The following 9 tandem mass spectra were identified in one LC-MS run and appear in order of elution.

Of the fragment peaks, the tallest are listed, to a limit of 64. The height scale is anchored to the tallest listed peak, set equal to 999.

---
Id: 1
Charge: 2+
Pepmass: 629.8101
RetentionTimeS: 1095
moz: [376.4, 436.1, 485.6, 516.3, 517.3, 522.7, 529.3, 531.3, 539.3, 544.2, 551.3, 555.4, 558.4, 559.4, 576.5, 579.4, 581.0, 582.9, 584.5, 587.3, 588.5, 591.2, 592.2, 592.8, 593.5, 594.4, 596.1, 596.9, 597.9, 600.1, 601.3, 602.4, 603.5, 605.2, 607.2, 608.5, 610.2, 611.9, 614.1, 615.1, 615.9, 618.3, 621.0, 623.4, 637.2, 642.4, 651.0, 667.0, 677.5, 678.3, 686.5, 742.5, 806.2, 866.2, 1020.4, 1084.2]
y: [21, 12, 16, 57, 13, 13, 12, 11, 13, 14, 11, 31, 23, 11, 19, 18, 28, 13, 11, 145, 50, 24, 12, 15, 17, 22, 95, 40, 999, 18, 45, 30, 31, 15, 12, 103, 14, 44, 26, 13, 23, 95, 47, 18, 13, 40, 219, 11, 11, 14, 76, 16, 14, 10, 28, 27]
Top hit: (tmt)-C(cam)M(ox)AVVYDR (good)
Error: +0.6 ppm
Bonds covered: 2 of 7
Order not fixed by the main ion series: C1-A3, V4-D7
Peak labels: y_5+ (651.0) | b_7+ (1084.2)

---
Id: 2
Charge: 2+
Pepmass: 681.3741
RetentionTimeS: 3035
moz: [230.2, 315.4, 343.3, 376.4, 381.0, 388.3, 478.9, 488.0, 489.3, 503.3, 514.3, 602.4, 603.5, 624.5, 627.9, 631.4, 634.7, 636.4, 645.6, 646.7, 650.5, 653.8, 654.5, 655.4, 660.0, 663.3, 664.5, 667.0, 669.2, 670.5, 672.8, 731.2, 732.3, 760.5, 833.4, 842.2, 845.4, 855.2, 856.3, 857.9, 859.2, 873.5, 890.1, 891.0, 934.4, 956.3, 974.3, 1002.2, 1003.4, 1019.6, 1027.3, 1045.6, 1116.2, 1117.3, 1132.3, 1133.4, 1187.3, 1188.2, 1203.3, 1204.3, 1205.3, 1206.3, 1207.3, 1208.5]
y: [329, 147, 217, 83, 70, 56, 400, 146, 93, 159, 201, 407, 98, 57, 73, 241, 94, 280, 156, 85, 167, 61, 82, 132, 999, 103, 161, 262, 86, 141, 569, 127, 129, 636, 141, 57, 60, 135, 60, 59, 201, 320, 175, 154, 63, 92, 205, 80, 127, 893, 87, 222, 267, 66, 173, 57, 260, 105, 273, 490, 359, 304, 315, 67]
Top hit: (tmt)-IC(cam)QELTAAAR (good)
Error: +0.1 ppm
Bonds covered: 7 of 9
Order not fixed by the main ion series: A8-R10
Peak labels: a_1+ (315.4) | b_1+ (343.3) | y_4+ (388.3) | y_5+ (489.3) | b_2+ (503.3) | y_6+ (602.4) | y_6+ 13C (603.5) | b_3+ (631.4) | parent-H2O++ (672.8) | b_4+ (760.5) | b_5+ (873.5) | y_9+ (1019.6) | b_7+ (1045.6)

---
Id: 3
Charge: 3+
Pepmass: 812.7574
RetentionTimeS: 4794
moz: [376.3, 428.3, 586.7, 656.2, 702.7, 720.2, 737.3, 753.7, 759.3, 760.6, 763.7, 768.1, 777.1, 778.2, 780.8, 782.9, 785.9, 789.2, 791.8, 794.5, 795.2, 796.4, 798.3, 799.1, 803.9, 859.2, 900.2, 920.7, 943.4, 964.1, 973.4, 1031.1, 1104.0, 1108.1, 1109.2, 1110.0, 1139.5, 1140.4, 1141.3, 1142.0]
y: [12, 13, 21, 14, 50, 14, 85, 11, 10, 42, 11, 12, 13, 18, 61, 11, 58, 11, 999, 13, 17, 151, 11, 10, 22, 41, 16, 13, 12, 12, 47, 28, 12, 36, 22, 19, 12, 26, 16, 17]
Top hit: (tmt)-M(ox)DLDEDTAEK(tmt)FYQK(tmt) (good)
Error: +0.2 ppm
Bonds covered: 4 of 13
Order not fixed by the main ion series: M1-D2, L3-D4, E5-D6, T7-E9, K10-K14
Peak labels: y_5++ (586.7) | y_8++ (737.3) | y_4-H2O+ (796.4) | y_10++ (859.2) | y_12++ (973.4)

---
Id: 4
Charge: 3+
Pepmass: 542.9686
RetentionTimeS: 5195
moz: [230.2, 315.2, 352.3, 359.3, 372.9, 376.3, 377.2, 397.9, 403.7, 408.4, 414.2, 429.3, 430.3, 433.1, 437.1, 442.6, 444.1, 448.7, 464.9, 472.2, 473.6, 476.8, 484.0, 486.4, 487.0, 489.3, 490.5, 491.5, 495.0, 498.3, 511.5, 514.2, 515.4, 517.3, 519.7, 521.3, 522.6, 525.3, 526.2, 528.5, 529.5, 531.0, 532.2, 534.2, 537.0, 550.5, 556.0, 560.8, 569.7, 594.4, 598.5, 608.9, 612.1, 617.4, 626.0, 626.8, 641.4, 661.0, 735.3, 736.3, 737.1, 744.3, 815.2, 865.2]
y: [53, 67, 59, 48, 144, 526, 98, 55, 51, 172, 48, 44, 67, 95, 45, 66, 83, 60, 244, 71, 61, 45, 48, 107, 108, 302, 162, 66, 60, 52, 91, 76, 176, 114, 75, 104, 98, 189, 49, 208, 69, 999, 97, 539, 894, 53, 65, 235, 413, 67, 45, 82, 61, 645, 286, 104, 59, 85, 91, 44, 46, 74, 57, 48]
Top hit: (tmt)-LFSC(cam)GADGTLK(tmt) (firm)
Error: -0.8 ppm
Bonds covered: 3 of 10
Order not fixed by the main ion series: L1-A6, D7-T9
Peak labels: y_5-H2O++ (372.9) | y_1+ (376.3) | y_1+ 13C (377.2) | y_6-H2O++ (408.4) | b_6++ (433.1) | y_2+ (489.3) | parent-H2O+++ (537.0) | b_9++ or y_9++ (569.7) | b_10-H2O++ (617.4) | b_10++ (626.8)

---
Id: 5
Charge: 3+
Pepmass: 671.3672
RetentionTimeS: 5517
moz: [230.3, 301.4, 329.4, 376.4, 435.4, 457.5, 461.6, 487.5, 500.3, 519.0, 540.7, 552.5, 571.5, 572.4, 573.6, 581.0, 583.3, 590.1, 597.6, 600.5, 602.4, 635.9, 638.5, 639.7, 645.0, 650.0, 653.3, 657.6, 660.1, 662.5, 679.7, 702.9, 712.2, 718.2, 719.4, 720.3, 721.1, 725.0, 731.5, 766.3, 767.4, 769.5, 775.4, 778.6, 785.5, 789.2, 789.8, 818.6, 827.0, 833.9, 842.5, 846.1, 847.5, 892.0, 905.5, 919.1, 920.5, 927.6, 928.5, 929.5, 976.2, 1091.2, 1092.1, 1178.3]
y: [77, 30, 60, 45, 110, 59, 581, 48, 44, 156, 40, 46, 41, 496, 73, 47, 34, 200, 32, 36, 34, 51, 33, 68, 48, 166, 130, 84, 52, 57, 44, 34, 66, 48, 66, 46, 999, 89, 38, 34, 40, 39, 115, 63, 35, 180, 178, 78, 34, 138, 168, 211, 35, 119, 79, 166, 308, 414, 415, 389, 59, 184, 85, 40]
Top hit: (tmt)-VQDFQEDK(tmt)ELFR (firm)
Error: +0.9 ppm
Bonds covered: 10 of 11
Order not fixed by the main ion series: F11-R12
Peak labels: a_1+ (301.4) | b_1+ (329.4) | y_3+ (435.4) | b_2+ (457.5) | y_5++ (461.6) | y_6++ (519.0) | b_3+ (572.4) | b_3+ 13C (573.6) | b_4+ (719.4) | y_9++ (721.1) | b_8++ (725.0) | y_10++ (778.6) | b_9++ (789.8) | y_11-H2O++ or y_11-NH3++ (833.9) | y_11++ (842.5) | b_10++ (846.1) | b_5+ (847.5)

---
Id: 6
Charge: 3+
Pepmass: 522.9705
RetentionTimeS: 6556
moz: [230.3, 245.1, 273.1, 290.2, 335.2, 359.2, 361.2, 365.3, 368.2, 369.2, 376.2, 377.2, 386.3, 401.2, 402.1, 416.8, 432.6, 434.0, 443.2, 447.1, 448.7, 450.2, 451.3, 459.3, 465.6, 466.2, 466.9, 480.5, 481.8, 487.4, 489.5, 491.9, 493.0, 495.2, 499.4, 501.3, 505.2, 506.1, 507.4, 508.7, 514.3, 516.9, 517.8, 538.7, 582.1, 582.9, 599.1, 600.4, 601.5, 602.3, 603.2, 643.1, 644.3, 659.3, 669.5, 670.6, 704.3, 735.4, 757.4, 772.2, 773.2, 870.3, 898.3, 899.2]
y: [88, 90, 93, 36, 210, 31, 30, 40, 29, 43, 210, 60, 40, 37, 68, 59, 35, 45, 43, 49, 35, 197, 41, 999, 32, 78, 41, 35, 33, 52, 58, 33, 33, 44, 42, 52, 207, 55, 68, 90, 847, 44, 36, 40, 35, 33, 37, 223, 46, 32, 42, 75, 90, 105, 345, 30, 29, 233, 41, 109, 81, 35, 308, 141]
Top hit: (tmt)-EFYVYFLK(tmt) (good)
Error: -0.2 ppm
Bonds covered: 3 of 7
Order not fixed by the main ion series: E1-Y3, V4-F6
Peak labels: y_2++ (245.1) | b_3++ (335.2) | y_1+ (376.2) | y_1+ 13C (377.2) | y_5++ (450.2) | b_3+ (669.5) | b_3+ 13C (670.6) | y_5+ (898.3) | y_5+ 13C (899.2)

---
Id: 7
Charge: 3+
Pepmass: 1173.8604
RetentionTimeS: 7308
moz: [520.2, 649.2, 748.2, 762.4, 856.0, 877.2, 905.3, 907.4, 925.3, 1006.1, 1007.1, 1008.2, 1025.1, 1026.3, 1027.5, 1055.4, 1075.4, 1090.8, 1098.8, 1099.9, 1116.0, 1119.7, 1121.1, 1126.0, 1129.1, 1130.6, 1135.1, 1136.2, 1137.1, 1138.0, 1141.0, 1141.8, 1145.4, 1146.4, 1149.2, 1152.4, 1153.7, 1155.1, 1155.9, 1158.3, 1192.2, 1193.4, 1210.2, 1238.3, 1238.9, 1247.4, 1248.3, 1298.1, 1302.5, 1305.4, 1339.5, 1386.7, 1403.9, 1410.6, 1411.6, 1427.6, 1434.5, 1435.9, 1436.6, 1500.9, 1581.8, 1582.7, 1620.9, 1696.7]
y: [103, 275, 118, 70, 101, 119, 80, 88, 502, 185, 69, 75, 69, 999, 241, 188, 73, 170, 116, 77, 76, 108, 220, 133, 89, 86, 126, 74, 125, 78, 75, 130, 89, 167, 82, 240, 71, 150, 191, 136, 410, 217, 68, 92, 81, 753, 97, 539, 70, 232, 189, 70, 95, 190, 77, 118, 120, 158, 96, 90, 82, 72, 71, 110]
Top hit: (tmt)-SISGSTYTPSEAGNELDM(ox)ELGEEEVEEESR (firm)
Error: +0.7 ppm
Bonds covered: 17 of 29
Order not fixed by the main ion series: S1-T6, P9-S10, G13-E15, D17-M18, E27-R30
Peak labels: y_4+ (520.2) | y_5+ (649.2) | y_6+ (748.2) | b_6+ (762.4) | b_15++ (856.0) | y_7+ (877.2) | y_15++ (905.3) | b_7-H2O+ (907.4) | b_7+ (925.3) | y_8+ (1006.1) | y_8+ 13C (1007.1) | b_8+ (1026.3) | y_18++ (1055.4) | y_19++ (1090.8) | b_19-H2O++ (1098.8) | y_9+ (1135.1) | y_9+ 13C (1136.2) | y_20-H2O++ (1146.4) | y_10+ (1192.2) | y_10+ 13C (1193.4) | b_10+ (1210.2) | y_22++ (1247.4) | y_23++ (1298.1) | y_11+ (1305.4) | b_11+ (1339.5) | b_24++ (1386.7) | b_12+ (1410.6) | b_12+ 13C (1411.6) | y_12+ (1434.5) | b_25++ (1435.9) | b_26++ (1500.9) | b_14+ or y_13+ (1581.8) | y_14+ (1696.7)

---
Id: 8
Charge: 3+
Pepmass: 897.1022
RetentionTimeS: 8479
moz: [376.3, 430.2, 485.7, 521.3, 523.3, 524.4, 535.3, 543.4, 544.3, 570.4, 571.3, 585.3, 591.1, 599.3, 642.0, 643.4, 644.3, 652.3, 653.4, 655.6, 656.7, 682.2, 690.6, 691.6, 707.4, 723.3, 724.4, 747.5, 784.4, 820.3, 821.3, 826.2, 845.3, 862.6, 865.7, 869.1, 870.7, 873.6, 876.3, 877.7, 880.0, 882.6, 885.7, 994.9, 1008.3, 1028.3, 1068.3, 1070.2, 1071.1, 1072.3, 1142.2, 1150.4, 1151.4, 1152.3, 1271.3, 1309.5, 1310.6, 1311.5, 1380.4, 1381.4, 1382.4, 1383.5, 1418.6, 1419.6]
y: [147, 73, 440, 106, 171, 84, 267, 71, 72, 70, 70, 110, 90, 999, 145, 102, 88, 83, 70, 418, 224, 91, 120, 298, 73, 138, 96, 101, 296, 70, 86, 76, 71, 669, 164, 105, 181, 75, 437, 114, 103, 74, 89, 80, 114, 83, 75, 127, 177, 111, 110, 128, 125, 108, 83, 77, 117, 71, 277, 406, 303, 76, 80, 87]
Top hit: (tmt)-ILNHFDVQLPESM(ox)EDDGLSER (good)
Error: -2.1 ppm
Bonds covered: 7 of 20
Order not fixed by the main ion series: I1-N3, F5-D6, V7-Q8, P10-M13, E14-L18, S19-R21
Peak labels: b_6++ (485.7) | y_5-H2O+ (543.4) | y_5-NH3+ (544.3) | b_3+ (570.4) | b_8++ (599.3) | b_9++ (655.6) | b_4+ (707.4) | y_13++ (747.5) | b_13++ (885.7) | b_18++ (1150.4) | b_9+ (1309.5) | y_12+ (1380.4)

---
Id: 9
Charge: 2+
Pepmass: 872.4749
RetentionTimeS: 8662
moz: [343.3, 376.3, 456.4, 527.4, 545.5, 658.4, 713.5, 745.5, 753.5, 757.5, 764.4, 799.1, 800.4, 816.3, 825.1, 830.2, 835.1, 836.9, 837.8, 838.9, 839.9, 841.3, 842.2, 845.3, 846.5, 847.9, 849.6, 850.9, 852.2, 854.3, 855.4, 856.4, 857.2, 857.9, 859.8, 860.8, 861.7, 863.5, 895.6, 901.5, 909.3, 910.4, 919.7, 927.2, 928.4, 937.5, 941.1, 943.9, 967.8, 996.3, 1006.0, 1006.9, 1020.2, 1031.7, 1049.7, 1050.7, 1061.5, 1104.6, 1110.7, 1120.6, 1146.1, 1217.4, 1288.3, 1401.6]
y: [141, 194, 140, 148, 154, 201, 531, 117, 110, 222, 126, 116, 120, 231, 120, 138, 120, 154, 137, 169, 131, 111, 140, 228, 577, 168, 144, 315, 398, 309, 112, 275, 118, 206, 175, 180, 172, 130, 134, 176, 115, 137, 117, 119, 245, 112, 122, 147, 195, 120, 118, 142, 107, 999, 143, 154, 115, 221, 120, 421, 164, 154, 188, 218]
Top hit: (tmt)-LLAADSQPWGGPFR (firm)
Error: +2.6 ppm
Bonds covered: 6 of 13
Order not fixed by the main ion series: A4-D5, P8-R14
Peak labels: b_1+ (343.3) | b_2+ (456.4) | b_3+ (527.4) | b_5+ (713.5) | b_6+ (800.4) | y_7+ (816.3) | parent-H2O++ (863.5) | b_7-H2O+ (910.4) | b_7+ (928.4) | y_9+ (1031.7) | y_11+ (1217.4) | y_13+ (1401.6)

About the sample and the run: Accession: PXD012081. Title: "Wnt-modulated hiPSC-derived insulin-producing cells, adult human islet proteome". Species: Homo sapiens. Proteins were proteolysed with trypsin. Spectra were recorded on Orbitrap Fusion using CID fragmentation. Expect fragment mass errors of up to 0.5 m/z.